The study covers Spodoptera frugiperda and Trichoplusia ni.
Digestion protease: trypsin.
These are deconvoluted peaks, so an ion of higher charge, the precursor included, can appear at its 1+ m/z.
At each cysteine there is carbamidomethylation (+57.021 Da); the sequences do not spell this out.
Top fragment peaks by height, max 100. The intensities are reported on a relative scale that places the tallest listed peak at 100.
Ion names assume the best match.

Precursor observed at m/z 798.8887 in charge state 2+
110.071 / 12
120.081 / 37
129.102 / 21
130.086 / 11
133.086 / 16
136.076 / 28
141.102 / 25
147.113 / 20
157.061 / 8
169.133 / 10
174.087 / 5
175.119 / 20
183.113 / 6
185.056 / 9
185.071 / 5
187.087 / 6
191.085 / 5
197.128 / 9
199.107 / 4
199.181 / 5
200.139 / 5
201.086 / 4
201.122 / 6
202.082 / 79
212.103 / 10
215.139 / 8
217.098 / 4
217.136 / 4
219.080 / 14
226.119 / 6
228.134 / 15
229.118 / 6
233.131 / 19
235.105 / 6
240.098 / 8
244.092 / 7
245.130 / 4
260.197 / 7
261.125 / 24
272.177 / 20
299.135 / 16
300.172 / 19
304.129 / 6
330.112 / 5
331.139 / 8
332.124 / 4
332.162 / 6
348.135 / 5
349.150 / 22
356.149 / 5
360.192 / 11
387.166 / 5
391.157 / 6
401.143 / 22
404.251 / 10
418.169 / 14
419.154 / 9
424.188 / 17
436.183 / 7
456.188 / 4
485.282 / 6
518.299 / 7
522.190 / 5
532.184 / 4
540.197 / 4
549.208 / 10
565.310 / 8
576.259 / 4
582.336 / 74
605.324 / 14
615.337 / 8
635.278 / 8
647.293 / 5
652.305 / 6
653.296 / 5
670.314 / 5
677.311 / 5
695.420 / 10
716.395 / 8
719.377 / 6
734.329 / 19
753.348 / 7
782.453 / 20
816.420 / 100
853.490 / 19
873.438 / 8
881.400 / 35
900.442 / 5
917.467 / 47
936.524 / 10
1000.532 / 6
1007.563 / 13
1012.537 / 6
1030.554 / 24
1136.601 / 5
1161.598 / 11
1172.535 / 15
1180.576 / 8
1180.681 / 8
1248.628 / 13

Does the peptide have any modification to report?
No, there is none to report.

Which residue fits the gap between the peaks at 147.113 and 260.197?
The gap is 113.084, which matches leucine or isoleucine (L/I), residue mass 113.084.

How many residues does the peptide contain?
The peptide has 15 residues.

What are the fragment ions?
147.113 y1+ +K | 260.197 y2+ +I | 404.251 y4+ +GS | 518.299 y5+ +N | 605.324 y6+ +S | 719.377 y7+ +N | 360.192 y7++ | 816.420 y8+ +P | 917.467 y9+ +T | 1030.554 y10+ +L | 1161.598 y11+ +M | 1248.628 y12+ +S | 202.082 b2+ +SN | 349.150 b3+ +F | 436.183 b4+ +S | 129.102 y1-H2O+ | 130.086 y1-NH3+ | 900.442 y9-NH3+ | 1012.537 y10-H2O+ | 185.056 b2-NH3+ | 331.139 b3-H2O+ | 332.124 b3-NH3+ | 418.169 b4-H2O+ | 419.154 b4-NH3+ | 549.208 b5-H2O+ | 174.087 a2+ | 299.135 int. PNS | 332.162 int. SML | 120.081 imm. F

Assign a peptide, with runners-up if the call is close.
SNFSMLTPNSNGSIK
Confidence in the match: very high, 99%

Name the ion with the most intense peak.
Peak at m/z 816.420, assigned y8+: the last 8 residues (PNSNGSIK), charge 1+.